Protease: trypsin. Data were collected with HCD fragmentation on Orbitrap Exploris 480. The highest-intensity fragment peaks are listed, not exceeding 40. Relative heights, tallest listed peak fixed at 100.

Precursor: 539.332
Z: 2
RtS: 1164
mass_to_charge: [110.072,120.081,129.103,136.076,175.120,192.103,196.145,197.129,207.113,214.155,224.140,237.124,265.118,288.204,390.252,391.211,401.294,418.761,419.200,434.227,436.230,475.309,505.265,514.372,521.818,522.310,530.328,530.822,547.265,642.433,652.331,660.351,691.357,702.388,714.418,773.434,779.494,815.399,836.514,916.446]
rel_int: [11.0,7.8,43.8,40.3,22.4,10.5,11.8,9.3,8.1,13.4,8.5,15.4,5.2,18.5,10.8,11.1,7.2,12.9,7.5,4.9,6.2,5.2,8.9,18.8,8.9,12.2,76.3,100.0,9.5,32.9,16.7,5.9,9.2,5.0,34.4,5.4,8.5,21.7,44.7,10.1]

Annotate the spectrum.
y1+ +R = 175.120, y2+ +L = 288.204, y3+ +L = 401.294, y4+ +L = 514.372, y5+ +Q = 642.433, y6+ +H = 779.494, y6++ = 390.252, y7+ +G = 836.514, y7++ = 418.761, y8++ +L = 475.309, b4+ = 436.230, b2-H2O+ = 224.140, b4-NH3+ = 419.200, b5-NH3+ = 547.265, b6-NH3+ = 660.351, b7-NH3+ = 773.434, a2+ = 214.155, p-H2O++ = 530.328, p-NH3++ = 530.822, imm H = 110.072

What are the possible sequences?
QLGHQLLLR - near certain, 99%

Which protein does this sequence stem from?
Translation initiation factor IF-3 (infC, A0A6N7IRX8, Desulfofundulus thermobenzoicus), residues 131 to 139; the same sequence is also encoded elsewhere (other genes: 1).

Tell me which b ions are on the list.
b4.

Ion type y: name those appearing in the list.
y1, y2, y3, y4, y5, y6, y7 and y8.

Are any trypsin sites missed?
Missed cleavages: none.